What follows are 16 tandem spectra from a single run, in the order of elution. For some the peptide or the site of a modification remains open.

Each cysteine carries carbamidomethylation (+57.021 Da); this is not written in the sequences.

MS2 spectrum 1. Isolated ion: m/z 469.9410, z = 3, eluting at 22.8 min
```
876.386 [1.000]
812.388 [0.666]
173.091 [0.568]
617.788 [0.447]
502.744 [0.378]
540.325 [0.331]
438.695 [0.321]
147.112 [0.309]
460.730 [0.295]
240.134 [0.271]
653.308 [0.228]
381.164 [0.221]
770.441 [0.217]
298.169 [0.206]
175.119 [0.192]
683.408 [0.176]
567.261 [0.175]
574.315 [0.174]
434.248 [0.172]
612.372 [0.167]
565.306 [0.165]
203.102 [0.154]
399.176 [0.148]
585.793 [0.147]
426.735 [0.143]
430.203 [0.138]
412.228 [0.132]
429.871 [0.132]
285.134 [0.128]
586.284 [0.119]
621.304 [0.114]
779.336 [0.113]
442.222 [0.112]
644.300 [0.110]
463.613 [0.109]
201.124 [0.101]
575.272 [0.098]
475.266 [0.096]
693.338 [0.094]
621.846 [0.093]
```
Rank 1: RPASKPSAGPPTLK isolated at M+1, probability 0.99
Explained intensity: 24%
What each peak is:
- 147.112: y1
- 412.228: b4
- 426.735: b9 2+
- 434.248: y9 2+
- 475.266: b10 2+
- 540.325: b5
- 565.306: b12-H2O 2+
- 574.315: b12 2+
- 612.372: y6
- 621.846: b13-H2O 2+
- 683.408: y7
- 770.441: y8

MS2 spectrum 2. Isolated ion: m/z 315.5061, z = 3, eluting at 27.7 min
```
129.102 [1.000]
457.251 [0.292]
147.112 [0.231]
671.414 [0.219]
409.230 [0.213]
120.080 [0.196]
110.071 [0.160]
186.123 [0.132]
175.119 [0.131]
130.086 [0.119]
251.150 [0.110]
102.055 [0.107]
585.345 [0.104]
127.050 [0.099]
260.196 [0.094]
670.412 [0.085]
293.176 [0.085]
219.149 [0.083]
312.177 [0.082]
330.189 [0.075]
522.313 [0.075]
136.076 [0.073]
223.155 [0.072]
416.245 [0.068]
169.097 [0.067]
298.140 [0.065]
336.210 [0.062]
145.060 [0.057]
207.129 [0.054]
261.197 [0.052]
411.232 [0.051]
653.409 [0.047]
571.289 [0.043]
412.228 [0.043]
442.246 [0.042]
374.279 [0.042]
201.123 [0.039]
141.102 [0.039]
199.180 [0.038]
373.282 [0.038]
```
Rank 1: GDLHIPHR, probability 0.99
Explained intensity: 17%
What each peak is:
- 110.071: Imm-H
- 145.060: a2
- 175.119: y1
- 312.177: y2
- 330.189: y5 2+
- 409.230: y3
- 522.313: y4

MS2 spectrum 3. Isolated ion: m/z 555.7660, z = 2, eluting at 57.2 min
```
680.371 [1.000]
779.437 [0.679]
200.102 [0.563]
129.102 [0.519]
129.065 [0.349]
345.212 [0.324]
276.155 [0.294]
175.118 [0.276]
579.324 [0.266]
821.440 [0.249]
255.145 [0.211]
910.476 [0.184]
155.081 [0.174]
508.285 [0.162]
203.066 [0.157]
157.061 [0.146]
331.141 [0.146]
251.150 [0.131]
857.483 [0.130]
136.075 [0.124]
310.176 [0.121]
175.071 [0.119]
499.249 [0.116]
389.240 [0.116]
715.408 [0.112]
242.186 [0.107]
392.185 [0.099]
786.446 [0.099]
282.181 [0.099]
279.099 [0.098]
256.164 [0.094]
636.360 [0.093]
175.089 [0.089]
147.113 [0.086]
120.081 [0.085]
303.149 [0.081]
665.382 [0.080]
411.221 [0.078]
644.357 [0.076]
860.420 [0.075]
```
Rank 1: SDQDYILKE, probability 0.70; else something unlisted, probability 0.30
What each peak is:
- 136.075: Imm-Y
- 175.071: a2
- 203.066: b2
- 276.155: y2
- 389.240: y3
- 665.382: y5

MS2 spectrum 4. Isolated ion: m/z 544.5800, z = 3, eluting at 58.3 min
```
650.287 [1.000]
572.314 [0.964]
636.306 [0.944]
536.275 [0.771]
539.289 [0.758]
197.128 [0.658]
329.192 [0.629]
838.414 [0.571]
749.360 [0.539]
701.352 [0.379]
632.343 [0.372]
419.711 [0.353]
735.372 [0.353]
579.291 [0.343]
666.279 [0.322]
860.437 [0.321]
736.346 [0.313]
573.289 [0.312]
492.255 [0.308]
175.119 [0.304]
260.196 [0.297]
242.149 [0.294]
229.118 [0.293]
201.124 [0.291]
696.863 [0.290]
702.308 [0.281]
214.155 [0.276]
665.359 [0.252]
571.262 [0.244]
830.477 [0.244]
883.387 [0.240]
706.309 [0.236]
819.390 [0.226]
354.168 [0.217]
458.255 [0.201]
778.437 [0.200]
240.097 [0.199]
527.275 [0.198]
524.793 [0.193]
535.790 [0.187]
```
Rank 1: IDKTDYMEGSYGPR, probability 0.75; else something unlisted, probability 0.25
What each peak is:
- 175.119: y1
- 201.124: a2
- 229.118: b2
- 329.192: y3
- 458.255: b4
- 492.255: y4
- 573.289: b5
- 579.291: y5
- 636.306: y6
- 702.308: y12 2+
- 736.346: b6

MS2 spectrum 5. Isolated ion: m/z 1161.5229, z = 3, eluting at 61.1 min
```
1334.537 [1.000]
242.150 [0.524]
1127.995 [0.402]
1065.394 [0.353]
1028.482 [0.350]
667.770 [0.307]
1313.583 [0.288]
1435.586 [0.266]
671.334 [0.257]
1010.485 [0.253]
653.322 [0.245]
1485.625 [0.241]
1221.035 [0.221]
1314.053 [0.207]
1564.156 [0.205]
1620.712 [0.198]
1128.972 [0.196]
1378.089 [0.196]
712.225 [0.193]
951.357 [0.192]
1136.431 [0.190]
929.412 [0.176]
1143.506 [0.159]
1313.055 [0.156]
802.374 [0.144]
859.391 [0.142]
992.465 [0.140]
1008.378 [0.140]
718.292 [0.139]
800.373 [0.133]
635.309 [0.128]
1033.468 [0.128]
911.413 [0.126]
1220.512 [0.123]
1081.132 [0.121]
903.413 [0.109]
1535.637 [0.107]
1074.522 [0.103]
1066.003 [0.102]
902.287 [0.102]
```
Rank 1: LQLGTSQEGQGQPASHGEQLTPTAGGPAAGCCCR isolated at M+1, probability 0.90
Explained intensity: 55%
Protein: calcium/calmodulin-dependent protein kinase (Camk1, G3GX92)
Species: Cricetulus griseus
What each peak is:
- 242.150: b2
- 667.770: y13 2+
- 712.225: y5
- 718.292: y14 2+
- 903.413: b18 2+
- 951.357: y8
- 1008.378: y9
- 1065.394: y10
- 1066.003: b21-NH3 2+
- 1074.522: b21 2+
- 1127.995: y22 2+
- 1136.431: y11
- 1220.512: y24 2+
- 1313.055: y26 2+
- 1334.537: y13
- 1435.586: y14
- 1535.637: y30 2+
- 1564.156: y31 2+
- 1620.712: y32 2+

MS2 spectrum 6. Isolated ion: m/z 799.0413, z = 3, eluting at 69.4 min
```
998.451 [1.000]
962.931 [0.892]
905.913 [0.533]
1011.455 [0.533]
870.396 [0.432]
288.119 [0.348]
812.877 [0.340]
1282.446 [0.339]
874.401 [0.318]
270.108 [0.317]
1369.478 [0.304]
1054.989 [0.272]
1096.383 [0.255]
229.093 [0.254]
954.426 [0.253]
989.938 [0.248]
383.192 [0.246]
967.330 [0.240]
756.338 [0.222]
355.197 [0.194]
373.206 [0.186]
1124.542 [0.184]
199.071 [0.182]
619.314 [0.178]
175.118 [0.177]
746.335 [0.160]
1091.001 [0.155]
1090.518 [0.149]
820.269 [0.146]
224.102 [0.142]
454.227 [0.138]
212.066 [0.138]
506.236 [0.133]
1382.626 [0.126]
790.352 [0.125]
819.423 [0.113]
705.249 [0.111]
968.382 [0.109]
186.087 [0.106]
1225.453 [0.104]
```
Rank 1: VSIDSETESTPSVNESITASGQR isolated at M+1, probability 0.30; else VSIDSETESTPSVN[Deamidated]ESITASGQR, probability 0.25; else QRAAGTPHLALEFCSYPSSM[Oxidation]R, probability 0.15; else something unlisted, probability 0.30
What each peak is for the first candidate:
- 175.118: y1
- 619.314: y6
- 819.423: y8

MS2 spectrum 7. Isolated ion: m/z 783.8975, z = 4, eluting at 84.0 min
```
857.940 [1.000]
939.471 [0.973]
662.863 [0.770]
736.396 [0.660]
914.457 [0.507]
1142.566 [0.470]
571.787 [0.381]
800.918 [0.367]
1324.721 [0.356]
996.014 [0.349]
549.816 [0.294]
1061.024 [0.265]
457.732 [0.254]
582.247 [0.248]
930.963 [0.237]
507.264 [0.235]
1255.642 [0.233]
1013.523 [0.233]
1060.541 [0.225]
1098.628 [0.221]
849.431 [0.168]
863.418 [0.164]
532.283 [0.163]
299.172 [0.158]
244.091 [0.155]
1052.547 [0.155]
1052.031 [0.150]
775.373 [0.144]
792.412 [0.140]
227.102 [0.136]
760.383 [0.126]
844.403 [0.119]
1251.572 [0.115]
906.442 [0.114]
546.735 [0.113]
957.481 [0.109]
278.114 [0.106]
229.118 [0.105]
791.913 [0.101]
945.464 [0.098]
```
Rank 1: no peptide assigned

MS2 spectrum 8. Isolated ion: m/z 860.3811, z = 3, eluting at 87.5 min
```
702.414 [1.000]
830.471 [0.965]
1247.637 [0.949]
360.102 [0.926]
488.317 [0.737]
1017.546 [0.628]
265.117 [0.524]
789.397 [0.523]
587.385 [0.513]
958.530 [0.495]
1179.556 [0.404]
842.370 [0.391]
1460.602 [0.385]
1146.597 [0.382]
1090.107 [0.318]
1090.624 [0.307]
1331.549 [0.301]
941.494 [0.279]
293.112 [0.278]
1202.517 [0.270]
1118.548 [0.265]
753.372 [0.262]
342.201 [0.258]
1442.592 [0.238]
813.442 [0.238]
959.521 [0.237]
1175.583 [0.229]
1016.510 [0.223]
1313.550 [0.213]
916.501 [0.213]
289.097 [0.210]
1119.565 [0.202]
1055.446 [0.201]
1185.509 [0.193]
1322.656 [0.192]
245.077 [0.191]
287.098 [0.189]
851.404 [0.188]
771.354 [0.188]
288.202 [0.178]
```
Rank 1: EYLQTHWDEEECQQDVSLLR isolated at M+1, probability 0.90
Explained intensity: 50%
Protein: Enolase-phosphatase E1 (Enoph1, A0A9J7KBK7)
Species: Cricetulus griseus
What each peak is:
- 245.077: int(DE)
- 265.117: a2
- 288.202: y2
- 289.097: int(CQ)
- 293.112: b2
- 488.317: y4
- 587.385: y5
- 702.414: y6
- 813.442: y7-NH3
- 830.471: y7
- 941.494: y8-NH3
- 958.530: y8
- 1055.446: b8-H2O
- 1118.548: y9
- 1202.517: b9
- 1313.550: b10-H2O
- 1331.549: b10
- 1442.592: b11-H2O
- 1460.602: b11

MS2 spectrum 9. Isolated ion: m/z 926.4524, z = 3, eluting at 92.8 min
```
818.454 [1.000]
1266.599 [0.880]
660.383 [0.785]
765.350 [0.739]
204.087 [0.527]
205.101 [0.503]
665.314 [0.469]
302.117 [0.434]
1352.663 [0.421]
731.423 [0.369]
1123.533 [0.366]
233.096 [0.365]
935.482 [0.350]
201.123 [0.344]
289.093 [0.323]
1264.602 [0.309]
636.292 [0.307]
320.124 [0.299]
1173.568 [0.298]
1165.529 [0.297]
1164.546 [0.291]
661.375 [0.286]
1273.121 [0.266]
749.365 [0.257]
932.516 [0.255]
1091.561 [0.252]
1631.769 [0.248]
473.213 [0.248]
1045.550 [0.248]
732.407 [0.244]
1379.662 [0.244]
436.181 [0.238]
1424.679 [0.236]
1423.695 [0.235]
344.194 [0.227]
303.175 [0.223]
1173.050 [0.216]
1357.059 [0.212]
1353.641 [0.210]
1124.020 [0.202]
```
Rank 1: TMSIVSYNHLGNN[Deamidated]DGQNLSAPLQFR, probability 0.30; else TMSIVSYNHLGN[Deamidated]NDGQNLSAPLQFR, probability 0.25; else TMSIVSYNHLGNNDGQN[Deamidated]LSAPLQFR, probability 0.10; else TMSIVSYNHLGNNDGQ[Deamidated]NLSAPLQFR, probability 0.10; else something unlisted, probability 0.25
Too few site-determining ions to place the modification firmly.
What each peak is for the first candidate:
- 201.123: int(SI)
- 205.101: a2
- 233.096: b2
- 302.117: b3-H2O
- 320.124: b3
- 660.383: y5
- 731.423: y6
- 765.350: b14-H2O 2+
- 818.454: y7
- 1123.533: y20 2+
- 1164.546: b22 2+
- 1173.050: y21 2+
- 1264.602: y23-NH3 2+
- 1273.121: y23 2+
- 1631.769: y15

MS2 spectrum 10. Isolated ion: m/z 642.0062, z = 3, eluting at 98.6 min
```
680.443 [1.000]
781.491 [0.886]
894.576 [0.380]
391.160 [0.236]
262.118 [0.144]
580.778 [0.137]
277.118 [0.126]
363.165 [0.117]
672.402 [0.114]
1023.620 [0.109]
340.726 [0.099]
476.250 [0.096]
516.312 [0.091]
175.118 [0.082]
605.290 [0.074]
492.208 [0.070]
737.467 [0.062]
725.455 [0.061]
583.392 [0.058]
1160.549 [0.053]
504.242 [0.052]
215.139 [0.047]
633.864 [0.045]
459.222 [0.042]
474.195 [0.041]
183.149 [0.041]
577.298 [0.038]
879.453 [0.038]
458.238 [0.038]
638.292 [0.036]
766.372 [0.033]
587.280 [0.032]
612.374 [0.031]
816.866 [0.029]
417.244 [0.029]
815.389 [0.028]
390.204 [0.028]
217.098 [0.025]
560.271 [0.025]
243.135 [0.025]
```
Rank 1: SDALEHLLSTGQGVVLER, probability 0.80; else something unlisted, probability 0.20
What each peak is:
- 175.118: y1
- 417.244: y3
- 516.312: y4
- 672.402: y6
- 766.372: b7
- 879.453: b8

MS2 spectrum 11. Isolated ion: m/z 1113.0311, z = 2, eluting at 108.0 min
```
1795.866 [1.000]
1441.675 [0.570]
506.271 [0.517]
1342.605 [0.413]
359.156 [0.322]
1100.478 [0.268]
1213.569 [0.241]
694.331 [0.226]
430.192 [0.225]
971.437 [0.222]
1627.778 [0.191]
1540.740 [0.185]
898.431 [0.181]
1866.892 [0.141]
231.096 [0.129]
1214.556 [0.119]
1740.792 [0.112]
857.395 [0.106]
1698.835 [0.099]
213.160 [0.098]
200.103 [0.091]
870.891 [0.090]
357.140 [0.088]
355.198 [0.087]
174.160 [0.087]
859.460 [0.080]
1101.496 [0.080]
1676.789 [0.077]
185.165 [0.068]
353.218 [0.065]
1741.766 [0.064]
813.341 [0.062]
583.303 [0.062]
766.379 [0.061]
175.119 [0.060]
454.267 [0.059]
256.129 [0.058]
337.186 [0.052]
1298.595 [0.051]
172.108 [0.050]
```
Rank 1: TEQAPASVVELENYGMPFSR, probability 0.99
Explained intensity: 80%
What each peak is:
- 172.108: int(QA-CO)
- 175.119: y1
- 200.103: int(QA)
- 231.096: b2
- 256.129: int(PAS)
- 355.198: int(PASV)
- 359.156: b3
- 430.192: b4
- 454.267: int(PASVV)
- 506.271: y4
- 583.303: int(PASVVE)
- 694.331: y6
- 857.395: y7
- 898.431: y16 2+
- 971.437: y8
- 1100.478: y9
- 1213.569: y10
- 1342.605: y11
- 1441.675: y12
- 1540.740: y13
- 1627.778: y14
- 1795.866: y16
- 1866.892: y17

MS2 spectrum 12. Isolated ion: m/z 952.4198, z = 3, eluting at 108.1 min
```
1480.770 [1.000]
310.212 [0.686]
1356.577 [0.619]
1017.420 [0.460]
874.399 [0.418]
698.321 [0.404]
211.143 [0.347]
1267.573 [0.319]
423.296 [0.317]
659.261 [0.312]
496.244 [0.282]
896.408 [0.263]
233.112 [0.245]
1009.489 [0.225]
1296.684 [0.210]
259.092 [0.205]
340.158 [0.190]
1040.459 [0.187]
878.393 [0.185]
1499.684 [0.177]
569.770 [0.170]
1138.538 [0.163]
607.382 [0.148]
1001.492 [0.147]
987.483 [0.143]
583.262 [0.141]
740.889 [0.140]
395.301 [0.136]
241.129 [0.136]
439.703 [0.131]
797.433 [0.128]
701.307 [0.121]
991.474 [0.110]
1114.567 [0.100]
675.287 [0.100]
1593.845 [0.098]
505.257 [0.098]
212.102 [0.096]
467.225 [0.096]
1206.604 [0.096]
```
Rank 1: AGGMPGGMPGGFPGGGAPPSGGASSGPTIEEVD, probability 0.60; else something unlisted, probability 0.40
What each peak is:
- 233.112: y2
- 659.261: b8
- 1017.420: b12
- 1356.577: b17
- 1499.684: y16

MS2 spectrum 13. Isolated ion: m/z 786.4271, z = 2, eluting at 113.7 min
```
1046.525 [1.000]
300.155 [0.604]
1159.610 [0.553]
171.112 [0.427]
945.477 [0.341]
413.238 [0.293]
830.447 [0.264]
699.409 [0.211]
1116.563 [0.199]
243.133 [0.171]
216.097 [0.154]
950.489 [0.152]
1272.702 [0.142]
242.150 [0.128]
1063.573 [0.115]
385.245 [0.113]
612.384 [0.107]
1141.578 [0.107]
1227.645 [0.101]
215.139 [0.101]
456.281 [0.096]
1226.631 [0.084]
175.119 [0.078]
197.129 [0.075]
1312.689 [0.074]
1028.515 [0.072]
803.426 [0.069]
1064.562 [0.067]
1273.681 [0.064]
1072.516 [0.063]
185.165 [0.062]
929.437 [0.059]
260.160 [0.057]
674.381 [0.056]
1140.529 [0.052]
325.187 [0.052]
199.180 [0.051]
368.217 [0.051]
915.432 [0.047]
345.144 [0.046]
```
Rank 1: GLEILTDMSRPVQL, probability 0.99
Explained intensity: 77%
Protein: T-complex protein 1 subunit delta (Cct4, A0A8C2MDL6)
Species: Cricetulus griseus
What each peak is:
- 171.112: b2
- 197.129: int(PV)
- 215.139: int(LT)
- 242.150: y2-H2O
- 243.133: y2-NH3
- 260.160: y2
- 300.155: b3
- 325.187: int(PVQ)
- 385.245: a4
- 413.238: b4
- 456.281: y4
- 612.384: y5
- 699.409: y6
- 830.447: y7
- 945.477: y8
- 1028.515: y9-H2O
- 1046.525: y9
- 1116.563: b10
- 1159.610: y10
- 1272.702: y11
- 1312.689: b12

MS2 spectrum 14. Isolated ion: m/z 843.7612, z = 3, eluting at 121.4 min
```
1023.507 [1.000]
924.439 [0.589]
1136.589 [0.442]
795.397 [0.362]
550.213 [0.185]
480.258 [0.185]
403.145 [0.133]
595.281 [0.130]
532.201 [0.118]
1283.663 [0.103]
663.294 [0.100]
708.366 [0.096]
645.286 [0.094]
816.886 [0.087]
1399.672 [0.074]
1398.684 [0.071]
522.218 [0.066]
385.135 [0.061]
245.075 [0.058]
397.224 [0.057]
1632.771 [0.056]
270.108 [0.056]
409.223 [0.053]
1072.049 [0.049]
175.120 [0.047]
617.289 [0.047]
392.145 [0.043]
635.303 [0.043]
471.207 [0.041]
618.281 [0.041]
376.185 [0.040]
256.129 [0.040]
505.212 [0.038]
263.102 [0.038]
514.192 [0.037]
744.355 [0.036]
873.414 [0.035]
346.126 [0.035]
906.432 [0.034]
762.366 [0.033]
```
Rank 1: VSSLPWLLPYWNDVEEAKPER isolated at M+1, probability 0.50; else something unlisted, probability 0.50
What each peak is:
- 175.120: y1
- 256.129: b3-H2O
- 816.886: y13 2+
- 873.414: y14 2+
- 1632.771: y13

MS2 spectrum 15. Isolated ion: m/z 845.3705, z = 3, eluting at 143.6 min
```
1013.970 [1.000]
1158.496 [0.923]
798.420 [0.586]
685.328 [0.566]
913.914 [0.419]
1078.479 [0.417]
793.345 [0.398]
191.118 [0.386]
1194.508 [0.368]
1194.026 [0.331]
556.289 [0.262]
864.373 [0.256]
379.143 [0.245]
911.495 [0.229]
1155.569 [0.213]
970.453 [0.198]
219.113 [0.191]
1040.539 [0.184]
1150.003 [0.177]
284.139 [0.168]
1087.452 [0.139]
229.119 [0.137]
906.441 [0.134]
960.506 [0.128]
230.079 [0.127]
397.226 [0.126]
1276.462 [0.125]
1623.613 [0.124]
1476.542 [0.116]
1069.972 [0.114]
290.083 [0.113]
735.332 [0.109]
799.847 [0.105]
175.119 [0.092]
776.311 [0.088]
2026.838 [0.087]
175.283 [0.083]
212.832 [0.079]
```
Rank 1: FACESIVEEYEDELIEFFSR with a sodium ion in place of a proton (+21.982 Da) (unlocalised), probability 0.90
Protein: Canopy FGF signaling regulator 2 (Cnpy2, G3HRP2)
Species: Cricetulus griseus
What each peak is:
- 175.119: y1
- 191.118: a2
- 219.113: b2
- 229.119: int(VE)
- 290.083: int(CE)
- 379.143: b3
- 556.289: y4
- 685.328: y5
- 735.332: y11 2+
- 798.420: y6
- 799.847: y12 2+
- 864.373: y13 2+
- 911.495: y7
- 913.914: y14 2+
- 970.453: y15 2+
- 1013.970: y16 2+
- 1040.539: y8
- 1069.972: y17-NH3 2+
- 1078.479: y17 2+
- 1150.003: y18-NH3 2+
- 1155.569: y9
- 1158.496: y18 2+
- 1194.026: y19 2+
- 1476.542: b12-H2O
- 1623.613: b13

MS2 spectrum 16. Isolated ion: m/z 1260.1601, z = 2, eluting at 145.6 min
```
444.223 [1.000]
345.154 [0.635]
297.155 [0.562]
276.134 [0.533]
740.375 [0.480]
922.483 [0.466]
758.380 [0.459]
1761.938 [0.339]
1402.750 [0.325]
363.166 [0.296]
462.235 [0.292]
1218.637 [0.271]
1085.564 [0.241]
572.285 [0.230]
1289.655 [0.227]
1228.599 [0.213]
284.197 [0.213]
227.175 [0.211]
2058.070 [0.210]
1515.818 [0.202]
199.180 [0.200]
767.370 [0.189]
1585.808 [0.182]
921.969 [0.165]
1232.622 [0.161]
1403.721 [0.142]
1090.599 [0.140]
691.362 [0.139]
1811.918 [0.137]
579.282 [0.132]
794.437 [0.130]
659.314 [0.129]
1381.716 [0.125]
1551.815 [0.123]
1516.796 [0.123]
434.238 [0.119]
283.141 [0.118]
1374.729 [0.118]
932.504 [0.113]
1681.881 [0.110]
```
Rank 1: FQSVPAQPGQTSPLLQYFGILLD, probability 0.90
Explained intensity: 57%
What each peak is:
- 199.180: int(LL-CO)
- 227.175: int(LL)
- 276.134: b2
- 283.141: int(QPG)
- 284.197: int(GIL)
- 297.155: int(PAQ)
- 345.154: b3-H2O
- 363.166: b3
- 434.238: a4
- 444.223: b4-H2O
- 462.235: b4
- 740.375: b7-H2O
- 758.380: b7
- 1228.599: b12
- 1551.815: b15
- 1761.938: y16

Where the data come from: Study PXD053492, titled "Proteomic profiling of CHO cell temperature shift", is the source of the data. The origin of the sample is Cricetulus griseus. Recorded for this sample: strain: CHO-K1 (monoclonal antibody producing); material: cells; medium: SFM-II; treatment: temperature shift to 31 °C. The peptides result from digestion with trypsin. Instrument: Orbitrap Eclipse (fragmentation by HCD).